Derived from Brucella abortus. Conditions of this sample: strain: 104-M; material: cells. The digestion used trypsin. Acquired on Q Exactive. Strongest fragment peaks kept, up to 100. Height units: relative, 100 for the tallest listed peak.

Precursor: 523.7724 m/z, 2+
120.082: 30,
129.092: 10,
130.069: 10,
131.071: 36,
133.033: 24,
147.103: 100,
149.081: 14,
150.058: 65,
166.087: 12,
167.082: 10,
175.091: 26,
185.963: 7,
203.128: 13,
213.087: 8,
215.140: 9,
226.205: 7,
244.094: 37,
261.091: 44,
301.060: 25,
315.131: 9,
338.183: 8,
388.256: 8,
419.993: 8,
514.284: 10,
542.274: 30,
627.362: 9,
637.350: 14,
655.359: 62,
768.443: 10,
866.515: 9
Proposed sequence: ISHFGLLEM - 99%
PTMs: none
Elemental formula: C48H75N11O13S
Theoretical neutral mass: 1045.5267 Da
Intensity explained: 41%
Backbone bonds with an ion: 5 of 8
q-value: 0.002
Protein: Ribonuclease E (rne, Q57DJ7)
Cleavage: one end was not made by the enzyme
Ion assignments:
immonium F 120.082
y1 150.058
y2-18 261.091
b3 338.183
b5 542.274
a6 627.362
b6-18 637.350
b6 655.359
b7 768.443